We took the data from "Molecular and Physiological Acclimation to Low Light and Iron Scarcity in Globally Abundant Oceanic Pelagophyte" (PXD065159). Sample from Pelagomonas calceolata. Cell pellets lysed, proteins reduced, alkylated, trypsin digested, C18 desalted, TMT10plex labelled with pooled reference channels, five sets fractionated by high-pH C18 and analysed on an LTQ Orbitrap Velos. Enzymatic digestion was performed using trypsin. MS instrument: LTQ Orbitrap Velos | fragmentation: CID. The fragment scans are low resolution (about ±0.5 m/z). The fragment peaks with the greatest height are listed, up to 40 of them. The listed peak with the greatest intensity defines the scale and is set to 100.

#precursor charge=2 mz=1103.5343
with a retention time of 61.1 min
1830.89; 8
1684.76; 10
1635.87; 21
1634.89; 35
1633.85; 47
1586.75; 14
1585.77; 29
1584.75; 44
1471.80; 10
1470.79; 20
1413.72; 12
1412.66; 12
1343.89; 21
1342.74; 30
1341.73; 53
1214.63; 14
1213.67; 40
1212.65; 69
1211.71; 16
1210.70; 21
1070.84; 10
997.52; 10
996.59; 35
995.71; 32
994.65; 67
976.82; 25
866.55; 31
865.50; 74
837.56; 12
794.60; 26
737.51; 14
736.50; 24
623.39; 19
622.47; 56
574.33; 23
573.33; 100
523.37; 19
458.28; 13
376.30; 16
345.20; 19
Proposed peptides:
  [+229.1629]-DLDYEMTDEAGDVFK[+229.1629] (99%)
Bond coverage: 12 of 14
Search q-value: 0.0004
Source protein: AAA+ ATPase domain-containing protein (PECAL_3P11740, A0A8J2WWG8)
Residues: 361-375
Order not shown by the fragments: T7-D8, E9-A10
Matched peaks:
573.33 → b3
865.50 → b5 or y6
1212.65 → b8
994.65 → y7
622.47 → y3
1341.73 → y10
1633.85 → y12
1584.75 → b12
1213.67 → b8+i
996.59 → b6
1634.89 → y12+i
995.71 → y7+i
1342.74 → y10+i
1585.77 → b12+i
794.60 → y5
736.50 → b4
574.33 → b3+i
1210.70 → y9
1470.79 → y11
523.37 → y2
345.20 → b1
623.39 → y3+i
376.30 → y1
1211.71 → y9+i
737.51 → y4
458.28 → b2
1412.66 → b10
837.56 → a5
1413.72 → b10+i
1471.80 → y11+i
997.52 → b6+i
1830.89 → b14